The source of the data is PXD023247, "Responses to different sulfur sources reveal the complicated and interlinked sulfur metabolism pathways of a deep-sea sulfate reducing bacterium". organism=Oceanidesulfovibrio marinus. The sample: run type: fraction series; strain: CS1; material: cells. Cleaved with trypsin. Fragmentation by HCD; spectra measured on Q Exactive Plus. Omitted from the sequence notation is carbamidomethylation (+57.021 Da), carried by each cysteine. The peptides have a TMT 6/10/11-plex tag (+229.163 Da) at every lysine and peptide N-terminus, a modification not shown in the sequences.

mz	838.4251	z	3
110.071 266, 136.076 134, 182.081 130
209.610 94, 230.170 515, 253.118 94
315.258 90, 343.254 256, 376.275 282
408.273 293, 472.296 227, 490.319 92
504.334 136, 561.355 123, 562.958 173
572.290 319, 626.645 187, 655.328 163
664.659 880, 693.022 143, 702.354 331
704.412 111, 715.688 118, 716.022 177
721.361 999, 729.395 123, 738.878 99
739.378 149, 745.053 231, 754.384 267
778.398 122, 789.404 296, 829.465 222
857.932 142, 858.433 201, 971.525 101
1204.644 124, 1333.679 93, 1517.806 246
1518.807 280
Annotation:
110.071  Imm-H
136.076  Imm-Y
182.081  y1
230.170  intact tag
253.118  y2
315.258  a1
343.254  b1
408.273  b3++
738.878  b9++
739.378  b9++ iso1
789.404  b10++
857.932  b11++
858.433  b11++ iso1
Shortlist:
#1 LKDNSECGNTHYNLGVAY (0.90)
PTMs: only the fixed ones
Chemical formula: C103[13C]8H171N27[15N]2O35S
Calculated mass: 2512.2422 Da
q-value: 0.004
From protein: Tetratricopeptide repeat protein (DQK91_19610, A0A6P1ZFD9)
Position in protein: 19-36
Taxon: Oceanidesulfovibrio marinus
Order not shown by the fragments: K2-D3, N4-N9, Y12-V16